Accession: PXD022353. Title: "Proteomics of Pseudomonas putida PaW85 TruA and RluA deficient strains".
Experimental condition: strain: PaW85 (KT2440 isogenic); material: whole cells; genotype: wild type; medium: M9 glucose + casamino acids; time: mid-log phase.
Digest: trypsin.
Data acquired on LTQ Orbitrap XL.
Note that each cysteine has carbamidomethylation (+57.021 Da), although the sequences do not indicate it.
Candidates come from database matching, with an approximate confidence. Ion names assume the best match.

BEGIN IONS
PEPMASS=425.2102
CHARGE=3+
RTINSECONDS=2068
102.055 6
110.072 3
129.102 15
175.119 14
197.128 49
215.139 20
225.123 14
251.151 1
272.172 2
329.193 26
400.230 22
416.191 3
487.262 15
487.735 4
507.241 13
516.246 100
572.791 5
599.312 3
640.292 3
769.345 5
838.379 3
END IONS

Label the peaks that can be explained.
175.119 [y1]; 272.172 [y2]; 329.193 [y3]; 400.230 [y4]; 487.262 [y5]; 487.735 [y9^2]; 516.246 [y10^2]; 572.791 [y11^2]; 507.241 [y10-H2O^2]; 225.123 [b2-H2O]; 769.345 [b7-H2O]; 102.055 [a1]; 215.139 [a2]; 416.191 [internal-GSRD]

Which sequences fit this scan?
{"ELGSRDESAGPR": "99%"}

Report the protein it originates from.
Poly(A) polymerase I (pcnB, Q88DX1), residues 431 to 442.

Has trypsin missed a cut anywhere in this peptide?
Missed sites: 1, after R5.